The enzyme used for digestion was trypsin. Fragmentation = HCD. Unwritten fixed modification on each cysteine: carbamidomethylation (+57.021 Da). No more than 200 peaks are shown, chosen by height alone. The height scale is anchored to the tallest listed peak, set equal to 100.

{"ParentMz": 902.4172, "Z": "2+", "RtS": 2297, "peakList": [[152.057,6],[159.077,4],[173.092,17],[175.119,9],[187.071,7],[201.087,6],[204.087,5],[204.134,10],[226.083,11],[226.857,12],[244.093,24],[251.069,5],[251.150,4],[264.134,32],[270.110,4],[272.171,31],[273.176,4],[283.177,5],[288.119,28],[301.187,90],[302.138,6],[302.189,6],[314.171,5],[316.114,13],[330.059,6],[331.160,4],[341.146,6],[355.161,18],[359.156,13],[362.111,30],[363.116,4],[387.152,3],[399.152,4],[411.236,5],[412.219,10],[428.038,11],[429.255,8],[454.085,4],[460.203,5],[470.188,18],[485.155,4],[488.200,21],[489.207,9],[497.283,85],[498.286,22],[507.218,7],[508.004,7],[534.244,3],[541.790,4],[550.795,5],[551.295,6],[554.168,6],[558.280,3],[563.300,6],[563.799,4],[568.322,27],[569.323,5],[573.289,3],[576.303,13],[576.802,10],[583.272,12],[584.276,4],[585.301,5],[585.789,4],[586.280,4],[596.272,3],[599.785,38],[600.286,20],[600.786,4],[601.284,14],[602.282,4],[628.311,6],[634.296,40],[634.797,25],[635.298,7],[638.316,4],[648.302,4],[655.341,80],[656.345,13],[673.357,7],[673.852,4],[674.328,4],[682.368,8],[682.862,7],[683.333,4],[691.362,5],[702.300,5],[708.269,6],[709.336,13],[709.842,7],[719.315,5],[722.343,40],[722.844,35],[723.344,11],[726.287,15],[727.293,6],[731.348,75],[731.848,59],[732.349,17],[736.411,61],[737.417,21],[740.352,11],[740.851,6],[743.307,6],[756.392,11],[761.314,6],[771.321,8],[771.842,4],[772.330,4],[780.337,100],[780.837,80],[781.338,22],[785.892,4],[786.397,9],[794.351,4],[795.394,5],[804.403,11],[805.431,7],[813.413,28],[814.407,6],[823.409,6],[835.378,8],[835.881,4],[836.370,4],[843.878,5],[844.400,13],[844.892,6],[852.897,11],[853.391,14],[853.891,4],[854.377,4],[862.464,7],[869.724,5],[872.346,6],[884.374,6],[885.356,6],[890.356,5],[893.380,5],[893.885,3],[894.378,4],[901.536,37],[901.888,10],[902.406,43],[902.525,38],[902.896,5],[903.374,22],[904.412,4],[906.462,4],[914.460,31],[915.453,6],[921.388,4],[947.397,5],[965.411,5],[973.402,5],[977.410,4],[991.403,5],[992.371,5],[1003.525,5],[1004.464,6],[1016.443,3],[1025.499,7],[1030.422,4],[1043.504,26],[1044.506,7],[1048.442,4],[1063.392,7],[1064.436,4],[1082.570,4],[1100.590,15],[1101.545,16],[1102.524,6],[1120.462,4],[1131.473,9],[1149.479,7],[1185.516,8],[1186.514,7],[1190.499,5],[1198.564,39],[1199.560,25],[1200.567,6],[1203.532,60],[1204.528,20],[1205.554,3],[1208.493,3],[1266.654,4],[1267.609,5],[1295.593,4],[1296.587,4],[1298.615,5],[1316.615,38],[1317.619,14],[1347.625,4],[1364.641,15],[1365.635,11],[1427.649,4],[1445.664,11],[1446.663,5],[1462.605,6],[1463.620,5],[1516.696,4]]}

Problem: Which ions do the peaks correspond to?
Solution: {"204.134": "y2 +GK", "301.187": "y3 +P", "655.341": "y6 +PEQ", "756.392": "y7 +T", "813.413": "y8 +G", "914.460": "y9 +T", "1043.504": "y10 +E", "1203.532": "y11 +C", "1316.615": "y12 +L", "1445.664": "y13 +E", "1516.696": "y14 +A", "173.092": "b2 +TA", "288.119": "b3 +D", "359.156": "b4 +A", "488.200": "b5 +E", "761.314": "b7 +LC", "890.356": "b8 +E", "991.403": "b9 +T", "1149.479": "b11 +GT", "283.177": "y3-H2O", "411.236": "y4-H2O", "412.219": "y4-NH3", "638.316": "y6-NH3", "795.394": "y8-H2O", "1025.499": "y10-H2O", "1185.516": "y11-H2O", "1298.615": "y12-H2O", "1427.649": "y13-H2O", "270.110": "b3-H2O", "341.146": "b4-H2O", "470.188": "b5-H2O", "583.272": "b6-H2O", "743.307": "b7-H2O", "872.346": "b8-H2O", "973.402": "b9-H2O", "1030.422": "b10-H2O", "1131.473": "b11-H2O", "331.160": "a4", "460.203": "a5", "902.406": "p(2+)", "314.171": "AEL internal", "316.114": "DAE internal", "355.161": "PEQ internal", "387.152": "ADAE internal", "302.189": "y3 13C", "489.207": "b5 13C", "584.276": "b6-H2O 13C", "656.345": "y6 13C", "1044.506": "y10 13C", "1186.514": "y11-H2O 13C", "1204.528": "y11 13C", "1317.619": "y12 13C", "1446.663": "y13 13C"}

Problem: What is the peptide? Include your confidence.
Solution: TADAELCETGTPEQPGK (highly likely, 90%)

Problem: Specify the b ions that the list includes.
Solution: b2, b3, b4, b5, b7, b8, b9 and b11.

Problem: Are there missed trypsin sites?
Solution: No.

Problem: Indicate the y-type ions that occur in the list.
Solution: y2, y3, y6, y7, y8, y9, y10, y11, y12, y13 and y14.